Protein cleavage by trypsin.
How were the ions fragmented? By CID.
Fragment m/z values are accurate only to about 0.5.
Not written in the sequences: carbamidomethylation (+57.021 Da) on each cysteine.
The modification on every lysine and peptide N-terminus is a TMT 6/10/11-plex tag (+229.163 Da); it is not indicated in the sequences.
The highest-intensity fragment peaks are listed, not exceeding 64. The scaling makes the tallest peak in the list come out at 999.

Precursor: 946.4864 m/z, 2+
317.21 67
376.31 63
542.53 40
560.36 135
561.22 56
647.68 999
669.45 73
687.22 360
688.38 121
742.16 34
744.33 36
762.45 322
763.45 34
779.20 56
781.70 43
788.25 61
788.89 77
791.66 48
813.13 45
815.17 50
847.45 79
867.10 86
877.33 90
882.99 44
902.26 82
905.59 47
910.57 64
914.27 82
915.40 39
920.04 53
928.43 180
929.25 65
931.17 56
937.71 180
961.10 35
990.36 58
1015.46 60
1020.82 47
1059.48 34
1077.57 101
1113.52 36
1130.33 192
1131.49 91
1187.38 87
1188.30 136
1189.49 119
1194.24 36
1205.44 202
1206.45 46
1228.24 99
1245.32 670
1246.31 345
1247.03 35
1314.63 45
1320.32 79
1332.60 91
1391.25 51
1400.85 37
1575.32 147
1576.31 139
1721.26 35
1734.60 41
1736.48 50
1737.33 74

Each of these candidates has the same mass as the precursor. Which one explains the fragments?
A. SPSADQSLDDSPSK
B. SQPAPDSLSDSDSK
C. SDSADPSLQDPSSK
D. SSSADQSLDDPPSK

The answer is A. Matched b and y fragment ions: 20 for A, 7 for B, 10 for C and 6 for D.

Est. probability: 99%
Ions assigned:
* 317.21 = b1
* 376.31 = y1
* 560.36 = y3
* 561.22 = y3 isotope
* 687.22 = b5
* 688.38 = b5 isotope
* 744.33 = y5-H2O
* 762.45 = y5
* 763.45 = y5 isotope
* 788.25 = y13 2+
* 815.17 = b6
* 877.33 = y6
* 902.26 = b7
* 937.71 = precursor-H2O 2+
* 990.36 = y7
* 1015.46 = b8
* 1059.48 = y8-H2O
* 1077.57 = y8
* 1113.52 = b9-NH3
* 1130.33 = b9
* 1131.49 = b9 isotope
* 1187.38 = y9-H2O
* 1205.44 = y9
* 1206.45 = y9 isotope
* 1228.24 = b10-NH3
* 1245.32 = b10
* 1246.31 = b10 isotope
* 1314.63 = b11-H2O
* 1332.60 = b11